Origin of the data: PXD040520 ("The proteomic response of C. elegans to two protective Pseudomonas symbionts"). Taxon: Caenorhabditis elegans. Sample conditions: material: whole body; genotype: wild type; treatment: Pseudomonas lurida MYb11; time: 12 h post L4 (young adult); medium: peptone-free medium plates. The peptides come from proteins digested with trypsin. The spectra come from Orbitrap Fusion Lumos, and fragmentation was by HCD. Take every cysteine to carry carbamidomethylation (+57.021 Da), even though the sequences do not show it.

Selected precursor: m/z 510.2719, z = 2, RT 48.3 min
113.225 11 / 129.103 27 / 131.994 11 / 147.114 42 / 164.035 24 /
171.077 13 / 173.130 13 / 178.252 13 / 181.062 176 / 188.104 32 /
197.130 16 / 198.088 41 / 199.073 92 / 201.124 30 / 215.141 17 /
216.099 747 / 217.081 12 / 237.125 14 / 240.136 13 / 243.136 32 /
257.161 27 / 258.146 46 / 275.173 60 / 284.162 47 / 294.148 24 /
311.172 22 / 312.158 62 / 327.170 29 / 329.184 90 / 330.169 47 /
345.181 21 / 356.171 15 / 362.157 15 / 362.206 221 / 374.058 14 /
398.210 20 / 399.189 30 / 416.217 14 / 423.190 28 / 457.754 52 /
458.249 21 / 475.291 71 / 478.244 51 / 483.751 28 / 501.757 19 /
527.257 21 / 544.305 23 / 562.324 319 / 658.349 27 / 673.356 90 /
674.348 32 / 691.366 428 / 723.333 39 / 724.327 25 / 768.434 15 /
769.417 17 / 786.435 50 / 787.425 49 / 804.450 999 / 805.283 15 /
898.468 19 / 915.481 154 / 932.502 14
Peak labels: 147.114 -> y1 +K | 275.173 -> y2 +Q | 362.206 -> y3 +S | 475.291 -> y4 +L | 562.324 -> y5 +S | 691.366 -> y6 +E | 804.450 -> y7 +L | 216.099 -> b2 +SQ | 329.184 -> b3 +L | 658.349 -> b6 +ESL | 129.103 -> y1-H2O | 257.161 -> y2-H2O | 258.146 -> y2-NH3 | 345.181 -> y3-NH3 | 673.356 -> y6-H2O | 786.435 -> y7-H2O | 787.425 -> y7-NH3 | 915.481 -> y8-NH3 | 457.754 -> y8-H2O(2+) | 458.249 -> y8-NH3(2+) | 198.088 -> b2-H2O | 199.073 -> b2-NH3 | 311.172 -> b3-H2O | 312.158 -> b3-NH3 | 188.104 -> a2 | 501.757 -> precursor-NH3(2+) | 173.130 -> internal-SL-CO | 201.124 -> internal-SL | 215.141 -> internal-LE-CO | 217.081 -> internal-ES | 243.136 -> internal-LE | 330.169 -> internal-LES | 416.217 -> internal-SLSQ
Top candidate: SQLESLSQK
Certainty: confident
Monoisotopic mass: 1018.5295 Da; Precursor mass error: -0.2 ppm; Backbone bonds with an ion: 7 of 8; Order taken from the database: S1-Q2